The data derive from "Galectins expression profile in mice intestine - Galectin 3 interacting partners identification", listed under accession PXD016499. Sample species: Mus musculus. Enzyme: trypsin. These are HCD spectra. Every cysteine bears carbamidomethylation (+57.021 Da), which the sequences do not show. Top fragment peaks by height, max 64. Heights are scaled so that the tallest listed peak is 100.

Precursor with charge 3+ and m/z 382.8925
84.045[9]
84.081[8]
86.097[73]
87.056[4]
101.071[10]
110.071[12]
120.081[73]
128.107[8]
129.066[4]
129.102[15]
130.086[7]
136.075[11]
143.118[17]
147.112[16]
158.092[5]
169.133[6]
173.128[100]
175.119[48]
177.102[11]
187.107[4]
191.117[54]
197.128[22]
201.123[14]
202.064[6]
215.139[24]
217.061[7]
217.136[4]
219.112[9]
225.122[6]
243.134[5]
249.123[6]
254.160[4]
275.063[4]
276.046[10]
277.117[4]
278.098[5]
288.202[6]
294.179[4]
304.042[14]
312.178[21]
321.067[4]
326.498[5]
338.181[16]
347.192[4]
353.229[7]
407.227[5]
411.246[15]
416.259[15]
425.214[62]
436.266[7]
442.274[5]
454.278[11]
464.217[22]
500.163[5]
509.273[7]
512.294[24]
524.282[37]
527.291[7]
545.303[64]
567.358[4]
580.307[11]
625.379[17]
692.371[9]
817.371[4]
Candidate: RPVTLASQFK
Estimated confidence: 0.99
Alternatives: none
Chemical formula: C52H87N15O14 | Calculated monoisotopic mass: 1145.6557 Da | Precursor mass error: -0.0 ppm | Backbone bonds with an ion: 7 of 9 | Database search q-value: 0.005 | Organism: Mus musculus | Stretches of unproven order: R1-P2, S7-Q8
Explained peaks: 147.112 = y1, 294.179 = y2, 509.273 = y4, 580.307 = y5, 254.160 = b2, 353.229 = b3, 454.278 = b4, 567.358 = b5, 129.102 = y1-H2O, 130.086 = y1-NH3, 436.266 = b4-H2O, 84.045 = Q-NH3 immonium, 84.081 = K-NH3 immonium, 86.097 = L/I immonium, 101.071 = Q immonium, 120.081 = F immonium